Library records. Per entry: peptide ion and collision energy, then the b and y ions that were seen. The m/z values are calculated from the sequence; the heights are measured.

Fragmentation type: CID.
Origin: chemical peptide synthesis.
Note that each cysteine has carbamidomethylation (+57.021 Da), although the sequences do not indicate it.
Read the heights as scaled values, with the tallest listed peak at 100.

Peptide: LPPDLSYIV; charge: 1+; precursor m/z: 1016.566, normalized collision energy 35
308.197 (1)[b3]  394.234 (1)[y3]  423.224 (14)[b4]  481.266 (1)[y4]  536.308 (8)[b5]  594.350 (1)[y5]  623.340 (6)[b6]  709.377 (1)[y6]
786.403 (43)[b7]  806.429 (8)[y7]  899.487 (100)[b8]  903.482 (14)[y8]

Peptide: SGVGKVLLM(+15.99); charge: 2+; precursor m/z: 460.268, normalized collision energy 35
145.061 (2)[b2]  166.053 (20)[y1]  215.126 (2)[b5^2+]  244.129 (20)[b3]  279.137 (44)[y2]  301.151 (3)[b4]  310.196 (1)[y5^2+]  321.203 (1)[b7^2+]
338.707 (1)[y6^2+]  377.745 (1)[b8^2+]  388.241 (61)[y7^2+]  392.221 (7)[y3]  416.752 (4)[y8^2+]  429.246 (6)[b5]  491.290 (7)[y4]  528.314 (7)[b6]
619.385 (8)[y5]  641.398 (45)[b7]  676.406 (100)[y6]  754.482 (49)[b8]  775.475 (9)[y7]  832.496 (1)[y8]

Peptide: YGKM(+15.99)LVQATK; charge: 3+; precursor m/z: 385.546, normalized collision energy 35
124.584 (1)[y2^2+]  147.113 (5)[y1]  160.102 (1)[y3^2+]  175.097 (1)[b3^2+]  221.092 (3)[b2]  224.132 (6)[y4^2+]  248.160 (5)[y2]  248.615 (5)[b4^2+]
273.666 (6)[y5^2+]  305.157 (7)[b5^2+]  319.198 (24)[y3]  330.208 (1)[y6^2+]  349.187 (2)[b3]  354.691 (74)[b6^2+]  403.726 (4)[y7^2+]  418.720 (9)[b7^2+]
447.256 (100)[y4]  454.239 (4)[b8^2+]  467.773 (14)[y8^2+]  496.222 (78)[b4]  496.284 (78)[y9^2+]  504.763 (2)[b9^2+]  546.325 (10)[y5]  609.307 (10)[b5]
659.409 (2)[y6]  708.375 (5)[b6]  806.444 (1)[y7]  836.433 (1)[b7]  991.560 (1)[y9]

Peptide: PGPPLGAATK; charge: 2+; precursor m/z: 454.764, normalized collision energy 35
147.113 (1)[y1]  155.081 (4)[b2]  224.132 (1)[y5^2+]  248.160 (1)[y2]  252.134 (1)[b3]  280.674 (1)[y6^2+]  319.198 (1)[y3]  329.200 (1)[y7^2+]
349.187 (1)[b4]  377.727 (100)[y8^2+]  390.235 (1)[y4]  406.237 (1)[y9^2+]  447.256 (2)[y5]  462.271 (1)[b5]  519.293 (1)[b6]  560.340 (1)[y6]
590.330 (1)[b7]  657.393 (11)[y7]  661.367 (1)[b8]  754.446 (12)[y8]  762.414 (1)[b9]  811.467 (10)[y9]

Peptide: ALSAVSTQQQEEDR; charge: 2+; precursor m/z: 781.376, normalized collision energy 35
272.160 (1)[b3]  290.146 (5)[y2]  343.198 (6)[b4]  419.188 (8)[y3]  442.266 (21)[b5]  466.707 (1)[y7^2+]  517.231 (1)[y8^2+]  529.298 (6)[b6]
548.231 (18)[y4]  560.747 (2)[y9^2+]  610.281 (5)[y10^2+]  630.346 (4)[b7]  645.800 (5)[y11^2+]  676.290 (18)[y5]  689.316 (19)[y12^2+]  745.858 (1)[y13^2+]
758.404 (11)[b8]  804.348 (28)[y6]  886.463 (9)[b9]  932.407 (24)[y7]  1014.521 (10)[b10]  1033.454 (30)[y8]  1120.487 (100)[y9]  1143.564 (7)[b11]
1219.555 (14)[y10]  1272.607 (5)[b12]  1290.592 (2)[y11]  1377.624 (2)[y12]  1387.634 (4)[b13]

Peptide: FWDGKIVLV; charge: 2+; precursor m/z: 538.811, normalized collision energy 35
231.170 (20)[y2]  286.213 (1)[y5^2+]  314.723 (3)[y6^2+]  330.239 (3)[y3]  334.155 (49)[b2]  372.237 (2)[y7^2+]  374.195 (2)[b6^2+]  423.729 (5)[b7^2+]
443.323 (5)[y4]  449.182 (11)[b3]  465.276 (5)[y8^2+]  480.271 (81)[b8^2+]  506.203 (9)[b4]  571.418 (2)[y5]  628.439 (13)[y6]  634.298 (6)[b5]
743.466 (100)[y7]  747.382 (8)[b6]  846.451 (48)[b7]  929.545 (3)[y8]  959.535 (46)[b8]